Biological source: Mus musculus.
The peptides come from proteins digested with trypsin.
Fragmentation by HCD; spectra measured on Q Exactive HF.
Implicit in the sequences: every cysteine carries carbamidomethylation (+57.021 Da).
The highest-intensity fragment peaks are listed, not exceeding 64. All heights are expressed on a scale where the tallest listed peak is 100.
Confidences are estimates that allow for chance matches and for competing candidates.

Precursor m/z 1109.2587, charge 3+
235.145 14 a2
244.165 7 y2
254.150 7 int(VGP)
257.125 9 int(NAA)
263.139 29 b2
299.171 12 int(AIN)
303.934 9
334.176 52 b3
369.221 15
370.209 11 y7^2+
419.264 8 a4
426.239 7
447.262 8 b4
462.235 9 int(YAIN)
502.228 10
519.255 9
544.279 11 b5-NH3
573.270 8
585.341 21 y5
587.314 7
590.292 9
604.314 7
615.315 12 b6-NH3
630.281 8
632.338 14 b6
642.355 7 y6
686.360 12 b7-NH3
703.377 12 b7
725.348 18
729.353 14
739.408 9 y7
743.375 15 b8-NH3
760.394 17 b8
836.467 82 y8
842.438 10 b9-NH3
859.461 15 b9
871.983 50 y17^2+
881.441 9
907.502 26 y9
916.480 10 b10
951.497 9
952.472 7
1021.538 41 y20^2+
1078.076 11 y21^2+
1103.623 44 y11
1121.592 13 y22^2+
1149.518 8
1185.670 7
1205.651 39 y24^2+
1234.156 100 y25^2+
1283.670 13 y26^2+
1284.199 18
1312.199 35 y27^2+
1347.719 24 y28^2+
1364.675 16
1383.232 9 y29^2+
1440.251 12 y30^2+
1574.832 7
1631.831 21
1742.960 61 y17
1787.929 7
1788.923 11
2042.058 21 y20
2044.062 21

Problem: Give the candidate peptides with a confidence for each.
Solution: VYAINAAGVGPASLPSDPVTARDPVAPPGPPFPK
Est. probability: 99%
Alternative assignments: -

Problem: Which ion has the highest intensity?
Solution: Identity of m/z 1234.156: y25^2+ - the last 25 residues (GPASLPSDPVTARDPVAPPGPPFPK), charge 2+.

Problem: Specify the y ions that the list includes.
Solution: y2, y5, y6, y7, y8, y9, y11, y17, y20, y21, y22, y24, y25, y26, y27, y28, y29 and y30.

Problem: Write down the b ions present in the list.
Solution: b2, b3, b4, b6, b7, b8, b9 and b10.